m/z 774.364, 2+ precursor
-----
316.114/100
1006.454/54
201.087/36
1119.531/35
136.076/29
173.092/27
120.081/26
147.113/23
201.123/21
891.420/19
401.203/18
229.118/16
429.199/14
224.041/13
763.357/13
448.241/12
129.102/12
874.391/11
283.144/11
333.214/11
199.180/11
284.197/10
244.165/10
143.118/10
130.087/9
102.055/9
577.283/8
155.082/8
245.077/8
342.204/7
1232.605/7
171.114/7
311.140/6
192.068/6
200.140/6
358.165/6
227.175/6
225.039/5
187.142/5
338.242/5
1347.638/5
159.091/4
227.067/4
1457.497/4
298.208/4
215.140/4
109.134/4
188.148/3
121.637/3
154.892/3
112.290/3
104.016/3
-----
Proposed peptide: AEDLLDQWEDSVK
Est. probability: 0.99
Could also be: none found
Theoretical neutral mass: 1546.7151 Da | Intensity explained: 72% | Cleavages seen: 10 of 12 | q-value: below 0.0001 | Protein: Glutamate synthase [NADPH] large chain (gltA, P39812) | Protein positions: 1452-1464 | Neutral mass: 1546.713 Da | Order not shown by the fragments: A1-E2, S11-V12
Annotation: immonium E 102.055, y1-H2O 129.102, y1-NH3 130.087, y1 147.113, immonium W 159.091, a2 173.092, internal LL-CO 199.180, b2 201.087, internal DL-CO 201.123, internal ED-H2O 227.067, internal LL 227.175, internal DL 229.118, internal ED 245.077, b3 316.114, y3 333.214, internal DLL 342.204, a4 401.203, b4 429.199, y4 448.241, y5 577.283, y6 763.357, y7-NH3 874.391, y7 891.420, y8 1006.454, y9 1119.531, y10 1232.605, y11 1347.638

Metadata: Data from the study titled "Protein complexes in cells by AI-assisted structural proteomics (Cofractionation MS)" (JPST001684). Sample organism: Bacillus subtilis subsp. subtilis str. 168. Sample conditions: strain: 168. Enzyme used for proteolysis: trypsin. Spectra from Q Exactive.